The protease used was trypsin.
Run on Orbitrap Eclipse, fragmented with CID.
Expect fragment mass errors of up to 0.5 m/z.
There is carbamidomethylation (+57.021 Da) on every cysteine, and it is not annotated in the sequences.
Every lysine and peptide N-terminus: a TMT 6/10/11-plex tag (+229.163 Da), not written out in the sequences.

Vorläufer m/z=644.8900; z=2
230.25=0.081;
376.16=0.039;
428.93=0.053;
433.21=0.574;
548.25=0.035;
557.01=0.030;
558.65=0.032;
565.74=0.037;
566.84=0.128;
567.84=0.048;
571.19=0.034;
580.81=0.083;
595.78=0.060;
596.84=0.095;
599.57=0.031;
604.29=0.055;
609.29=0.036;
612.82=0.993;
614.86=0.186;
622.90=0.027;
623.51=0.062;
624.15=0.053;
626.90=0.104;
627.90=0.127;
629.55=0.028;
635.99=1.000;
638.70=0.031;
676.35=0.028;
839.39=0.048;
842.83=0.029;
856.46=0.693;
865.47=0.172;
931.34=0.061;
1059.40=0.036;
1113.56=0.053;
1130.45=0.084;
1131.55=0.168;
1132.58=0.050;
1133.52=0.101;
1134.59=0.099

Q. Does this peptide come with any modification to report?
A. No modifications to list.

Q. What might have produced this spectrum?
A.
1. VQRQDGK	probable, 95%

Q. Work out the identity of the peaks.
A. 376.16 [y1]; 433.21 [y2]; 548.25 [y3]; 676.35 [y4]; 856.46 [b5]; 839.39 [b5-NH3]; 635.99 [prec-H2O^2+]

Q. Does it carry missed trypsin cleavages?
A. Number missed: 1, directly after R3.